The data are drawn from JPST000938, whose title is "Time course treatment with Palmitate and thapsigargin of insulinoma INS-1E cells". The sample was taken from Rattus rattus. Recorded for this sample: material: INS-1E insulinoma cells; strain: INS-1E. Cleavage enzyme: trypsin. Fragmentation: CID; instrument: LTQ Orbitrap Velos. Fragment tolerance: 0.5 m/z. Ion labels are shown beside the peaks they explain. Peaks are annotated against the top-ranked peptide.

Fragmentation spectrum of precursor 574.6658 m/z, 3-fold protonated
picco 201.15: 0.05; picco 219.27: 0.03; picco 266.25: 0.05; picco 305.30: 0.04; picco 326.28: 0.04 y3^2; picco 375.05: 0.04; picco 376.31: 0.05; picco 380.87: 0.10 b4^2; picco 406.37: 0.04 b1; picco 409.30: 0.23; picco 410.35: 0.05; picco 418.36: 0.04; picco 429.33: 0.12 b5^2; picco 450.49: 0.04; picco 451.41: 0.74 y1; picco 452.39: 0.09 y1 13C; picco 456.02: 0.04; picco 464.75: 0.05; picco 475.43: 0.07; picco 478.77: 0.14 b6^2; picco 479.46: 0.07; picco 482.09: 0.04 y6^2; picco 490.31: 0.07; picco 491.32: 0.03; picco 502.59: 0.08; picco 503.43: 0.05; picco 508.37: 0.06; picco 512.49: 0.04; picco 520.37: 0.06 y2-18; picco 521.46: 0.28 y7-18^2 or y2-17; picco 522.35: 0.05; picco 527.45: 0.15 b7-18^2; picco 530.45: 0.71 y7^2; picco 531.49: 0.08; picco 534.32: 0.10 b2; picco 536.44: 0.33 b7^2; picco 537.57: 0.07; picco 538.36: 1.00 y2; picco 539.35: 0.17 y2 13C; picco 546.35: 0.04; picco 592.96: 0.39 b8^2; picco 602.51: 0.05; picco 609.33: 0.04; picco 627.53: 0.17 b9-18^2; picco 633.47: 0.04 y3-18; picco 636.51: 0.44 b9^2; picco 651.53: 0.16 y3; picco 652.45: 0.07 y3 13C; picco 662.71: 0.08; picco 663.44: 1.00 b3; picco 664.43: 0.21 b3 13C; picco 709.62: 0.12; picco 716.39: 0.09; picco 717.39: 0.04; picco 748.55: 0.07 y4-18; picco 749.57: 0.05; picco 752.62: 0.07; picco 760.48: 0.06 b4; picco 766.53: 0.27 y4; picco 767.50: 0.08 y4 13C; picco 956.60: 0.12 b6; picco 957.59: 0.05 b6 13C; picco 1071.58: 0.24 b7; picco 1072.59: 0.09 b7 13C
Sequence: (+304.21)-TQEPPVDLSK(+304.21) - 0.99
PTMs: an iTRAQ 8-plex tag on the N-terminus and an iTRAQ 8-plex tag on K10
Elemental formula: C62[13C]14H128N18[15N]2O24
Theoretical neutral mass: 1720.9821 Da
Bond coverage: 9 of 9
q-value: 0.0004
Source protein: Myosin light chain 6B like 1 (Myl6bl1, M0RDP3)
Location: 84-93
Residues whose order the peaks leave open: none